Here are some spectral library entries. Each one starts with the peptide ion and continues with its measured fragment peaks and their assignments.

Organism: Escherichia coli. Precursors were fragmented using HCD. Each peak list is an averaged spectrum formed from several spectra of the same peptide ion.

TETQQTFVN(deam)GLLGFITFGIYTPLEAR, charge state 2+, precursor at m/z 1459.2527
212.104   10, 229.155   20, 231.098   14 b2
246.157   27 y2, 257.125   10 int(QQ), 341.147   11
375.201   9 y3, 383.230   35, 442.196   13 b4-H2O
459.222   11 int(TQQT), 460.210   13 b4, 477.234   8
568.311   7 y5-NH3, 570.254   12 b5-H2O, 583.324   10
585.338   80 y5, 588.268   16 b5, 627.354   19
671.302   16 b6-H2O, 686.385   37 y6, 687.380   13 y6+i
689.313   14 b6, 790.411   22, 800.357   10
801.349   9, 818.369   18 b7-H2O, 836.380   11 b7
850.452   20, 900.421   8, 917.437   16 b8-H2O
926.498   12, 935.448   11 b8, 1019.555   55 y9
1166.624   28 y10, 1267.673   55 y11, 1381.753   21
1527.818   15 y13, 1584.850   62 y14, 1697.929   35 y15
1811.003   15 y16, 1868.048   35 y17, 1966.043   10 y18-NH3
1983.077   75 y18, 1984.069   100 y18+i, 2082.136   33 y19
2230.179   21, 2330.257   13 y21
Conf.: high

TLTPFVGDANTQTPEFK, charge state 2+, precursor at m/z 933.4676
101.071   11 imm. Q, 110.071   31, 120.081   47 imm. F
129.102   27 y1-H2O, 130.086   14 y1-NH3, 136.076   22
143.118   7, 147.113   28 y1, 158.093   6
169.134   8, 171.113   16 int(TP-CO), 175.119   26
181.097   8 int(TP-H2O), 185.129   6, 187.072   6 int(DA)
187.144   99 a2, 197.129   10 b2-H2O, 199.108   21 int(TP)
201.124   11, 212.104   8, 215.139   86 b2
216.098   6 int(NT), 217.133   87 int(PF-CO), 219.150   11 int(FV-CO)
227.102   23 int(PE), 228.134   22, 229.118   9
242.150   13, 245.128   97 int(PF), 247.144   6 int(FV)
270.182   6, 276.170   8 y2-H2O, 294.181   48 y2
298.177   6 b3-H2O, 316.186   16 b3, 328.164   11 int(TPF-H2O)
344.197   23 int(PFV), 346.176   23 int(TPF), 374.171   12 int(PEF)
401.219   8 int(PFVG), 405.214   7 y3-H2O, 445.247   7 int(TPFV)
502.267   8 y4-H2O, 520.276   100 y4, 603.313   5 y5-H2O
621.324   28 y5, 732.361   8 y6-NH3, 749.383   8 y6
775.876   18 y14²⁺, 850.432   17 y7, 964.473   12 y8
1035.513   17 y9, 1150.540   10 y10, 1189.552   6 y11-H2O
1207.559   59 y11, 1306.626   28 y12, 1453.695   9 y13
1550.748   15 y14
Conf.: high

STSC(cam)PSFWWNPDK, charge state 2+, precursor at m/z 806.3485
120.081   26 imm. F, 129.102   14 y1-H2O, 130.087   11 y1-NH3
131.118   9, 133.043   31 imm. C(cam), 136.076   14
139.050   9, 143.082   16, 147.113   23 y1
159.092   11 imm. W, 161.092   20 a2, 171.077   23 b2-H2O
175.119   10, 183.113   10, 185.092   10 int(PS)
187.144   14, 189.087   46 b2, 203.121   16
212.103   10 int(NP), 213.033   9, 213.087   11 int(PD)
215.139   9, 220.076   10 int(SC(cam)-CO), 226.118   26
235.108   10 int(SF), 240.098   15, 242.150   19
248.070   18 int(SC(cam)), 258.109   34 b3-H2O, 258.145   11
262.140   14 y2, 275.135   19, 293.145   17
314.150   9 int(PSF-H2O), 325.188   11, 327.129   9 int(NPD)
332.161   9 int(PSF), 339.203   15, 341.182   12 y3-H2O
359.193   65 y3, 386.204   9, 418.140   13 b4-H2O
455.754   20, 456.209   9 y4-NH3, 473.236   43 y4
504.283   14, 505.284   18, 518.239   11 int(PSFW)
519.245   14, 527.284   13, 588.778   14 y9²⁺
659.316   30 y5, 668.793   11 y10²⁺, 705.308   27
801.339   9, 834.347   14, 845.394   28 y6
905.380   13, 910.501   53, 967.476   10
992.427   43, 1079.498   16 y8, 1176.547   100 y9
1206.545   11
Conf.: high

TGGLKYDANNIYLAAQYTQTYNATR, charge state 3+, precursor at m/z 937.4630
200.103   11 int(AQ), 244.165   10, 249.159   11
260.197   9, 271.139   7 int(AAQ), 276.168   14 y2
286.156   13, 347.204   13 y3, 348.192   10 int(YLA)
460.727   8 b9²⁺, 461.245   23 y4, 509.235   18 b10-NH3²⁺
517.749   71 b10²⁺, 551.779   9, 560.293   14
574.291   48 b11²⁺, 611.355   8, 614.290   8 y10-H2O²⁺
620.342   9 b6, 624.309   28 y5, 647.309   9 b12-NH3²⁺
655.823   25 b12²⁺, 702.319   10, 712.364   11 b13²⁺
725.357   41 y6, 735.358   7, 747.882   8 b14²⁺
806.402   12 b8, 811.416   7, 816.891   8
853.415   36 y7, 920.446   29 b9, 928.411   11
928.949   11, 929.472   10, 954.463   94 y8
965.545   16, 1017.472   8 b10-NH3, 1034.489   78 b10
1099.517   9 y9-H2O, 1100.507   10 y9-NH3, 1117.526   100 y9
1130.558   12, 1147.575   51 b11, 1209.608   15
1222.652   9, 1227.579   7 y10-H2O, 1228.564   18 y10-NH3
1245.585   60 y10, 1293.614   8 b12-NH3, 1299.601   10 y11-NH3
1310.637   24 b12, 1316.623   68 y11, 1350.717   8
1370.641   12 y12-NH3, 1387.662   54 y12, 1403.620   8
1421.754   9, 1423.717   10 b13, 1492.784   7
1494.758   8 b14, 1500.740   25 y13, 1502.723   13
1663.814   20 y14
Conf.: high